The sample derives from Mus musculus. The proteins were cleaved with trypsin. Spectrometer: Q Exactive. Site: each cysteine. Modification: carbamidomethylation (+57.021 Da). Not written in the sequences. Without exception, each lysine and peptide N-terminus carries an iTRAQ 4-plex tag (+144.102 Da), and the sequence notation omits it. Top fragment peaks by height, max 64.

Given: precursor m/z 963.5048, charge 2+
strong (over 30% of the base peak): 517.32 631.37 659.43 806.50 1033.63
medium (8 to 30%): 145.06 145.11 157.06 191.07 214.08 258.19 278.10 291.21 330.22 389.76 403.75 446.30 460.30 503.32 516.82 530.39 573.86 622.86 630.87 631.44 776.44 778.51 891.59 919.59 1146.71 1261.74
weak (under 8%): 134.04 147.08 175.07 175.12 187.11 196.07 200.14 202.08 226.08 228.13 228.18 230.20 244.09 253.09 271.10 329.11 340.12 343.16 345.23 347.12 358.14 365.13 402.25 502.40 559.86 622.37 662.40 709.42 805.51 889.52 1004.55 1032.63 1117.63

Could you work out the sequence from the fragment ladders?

In neutral form, the 2+ precursor at m/z 963.5048 has a mass of 1924.995 Da.

Reading the y ions from the C-terminus, with water plus a proton (19.018) as the start:
y1 134.04: +115.02 = D
y2 191.07: +57.03 = G
y3 278.10: +87.03 = S
y4 365.13: +87.03 = S
Beyond the last y ion, up to the whole peptide (MH+): 1560.87 = unidentified residues

Stepping through the b ions from the N-terminus, beginning from a proton (1.007):
b1 258.19: +257.18 = L/I with the terminal +144.10
b2 530.39: +272.20 = K(+144.10)
b3 659.43: +129.04 = E
b4 806.50: +147.07 = F
b5 919.59: +113.09 = L/I
b6 1033.63: +114.04 = N
b7 1146.71: +113.08 = L/I
b8 1261.74: +115.03 = D

From b 1261.74, y 365.13 and the neutral mass: 300.14 = possibly H + Y, or N + W (order not shown)

Sequence with mass gaps: LKEFLNLD{300.14}SSGD. Read L as L or I.

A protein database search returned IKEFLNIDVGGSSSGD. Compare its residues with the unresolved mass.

Gap 300.14 -> VGGS (300.143)
Its calculated mass is 1924.999 Da, and the precursor gives 1924.995.

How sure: 0.99
Peak labels: y1 at 134.04, y2 at 191.07, y3 at 278.10, y4 at 365.13, b1 at 258.19, b2 at 530.39, b3 at 659.43, b4 at 806.50, b5 at 919.59, b6 at 1033.63, b7 at 1146.71, b8 at 1261.74, b8++ at 631.37, b10++ at 709.42, y4-H2O at 347.12, b8-H2O++ at 622.37, b8-NH3++ at 622.86, a1 at 230.20, a2 at 502.40, a3 at 631.44, a4 at 778.51, a5 at 891.59, internal-GS at 145.06, internal-SS-CO at 147.08, internal-SS-H2O at 157.06, internal-SS at 175.07, internal-LN-CO at 200.14, internal-GGS at 202.08, internal-LN at 228.13, internal-NID at 343.16, internal-KE at 402.25, internal-KEFL at 662.40, intact tag at 145.11